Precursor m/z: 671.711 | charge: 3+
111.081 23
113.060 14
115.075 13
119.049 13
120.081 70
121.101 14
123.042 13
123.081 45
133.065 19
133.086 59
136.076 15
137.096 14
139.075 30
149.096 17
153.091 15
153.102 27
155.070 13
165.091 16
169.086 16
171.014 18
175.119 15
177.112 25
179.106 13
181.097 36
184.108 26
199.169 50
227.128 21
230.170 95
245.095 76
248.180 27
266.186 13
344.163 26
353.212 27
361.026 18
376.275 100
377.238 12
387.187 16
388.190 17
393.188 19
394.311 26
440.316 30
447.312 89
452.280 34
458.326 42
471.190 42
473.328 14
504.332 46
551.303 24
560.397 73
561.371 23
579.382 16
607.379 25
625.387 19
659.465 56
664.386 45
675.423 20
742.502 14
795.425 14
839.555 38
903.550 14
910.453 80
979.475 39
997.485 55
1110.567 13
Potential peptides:
1) (tmt)-FSSLMDSIPM(ox)VLAK(tmt) (99%)
PTMs: a TMT 6/10/11-plex tag on the N-terminus, oxidation on M10 and a TMT 6/10/11-plex tag on K14
Backbone bonds with an ion: 11 of 13
Source protein: Nebulin (NEB, F6U1P4)
Precursor neutral mass: 2012.111 Da
Peaks accounted for: 120.081 is immonium F; 230.170 is cleaved tag; 344.163 is int(PM(ox)V); 376.275 is y1; 377.238 is b1; 447.312 is y2; 452.280 is y6++; 551.303 is b3; 560.397 is y3; 659.465 is y4; 664.386 is b4; 742.502 is y5-CH4SO; 795.425 is b5; 839.555 is y6-CH4SO; 903.550 is y6; 910.453 is b6; 979.475 is b7-H2O; 997.485 is b7; 1110.567 is b8

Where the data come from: This one is from Equus caballus. Sample details: strain: Warmblood; material: gluteus medius muscle; mixed groups: myofibrillar myopathy and control horses in one TMT10 set; extract: RIPA buffer protein extract, tryptic peptides. Digestion of the proteins employed trypsin. Instrument used: Q Exactive HF.